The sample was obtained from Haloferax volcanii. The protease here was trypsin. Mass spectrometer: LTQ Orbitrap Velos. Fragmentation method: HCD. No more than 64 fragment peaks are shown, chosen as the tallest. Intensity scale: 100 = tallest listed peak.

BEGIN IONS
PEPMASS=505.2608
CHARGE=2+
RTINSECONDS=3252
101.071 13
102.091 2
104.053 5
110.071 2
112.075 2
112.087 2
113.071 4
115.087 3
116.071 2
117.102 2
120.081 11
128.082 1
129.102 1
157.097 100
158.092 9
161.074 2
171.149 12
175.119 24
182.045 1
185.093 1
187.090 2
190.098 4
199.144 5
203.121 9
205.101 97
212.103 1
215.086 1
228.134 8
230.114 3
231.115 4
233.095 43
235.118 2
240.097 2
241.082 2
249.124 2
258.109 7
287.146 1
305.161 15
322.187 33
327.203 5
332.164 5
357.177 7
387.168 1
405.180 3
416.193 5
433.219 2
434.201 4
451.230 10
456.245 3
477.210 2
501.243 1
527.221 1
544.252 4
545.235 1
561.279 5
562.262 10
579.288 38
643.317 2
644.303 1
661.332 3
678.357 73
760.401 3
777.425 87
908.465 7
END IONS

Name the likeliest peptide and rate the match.
TMVVQEFR, probability 99%

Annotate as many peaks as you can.
- y1, 175.119
- y2, 322.187
- y3, 451.230
- y4, 579.288
- y5, 678.357
- y6, 777.425
- y7, 908.465
- b2, 233.095
- b3, 332.164
- y1-17, 158.092
- y2-17, 305.161
- y3-18, 433.219
- y3-17, 434.201
- y4-18, 561.279
- y4-17, 562.262
- y5-17, 661.332
- y6-17, 760.401
- b2-18, 215.086
- a2, 205.101
- internal VV-28, 171.149
- internal VV, 199.144
- internal MV-28, 203.121
- internal VQ, 228.134
- internal QE-28, 230.114
- internal MV, 231.115
- internal QE-18, 240.097
- internal QE, 258.109
- internal VVQ, 327.203
- internal VQE, 357.177
- internal QEF-18, 387.168
- internal QEF, 405.180
- internal VVQE, 456.245
- imm Q, 101.071
- imm M, 104.053
- imm R-17, 112.087
- imm F, 120.081

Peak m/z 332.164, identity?
Identity of m/z 332.164: b3 - the first 3 residues (TMV), charge 1+.

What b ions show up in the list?
b2 and b3.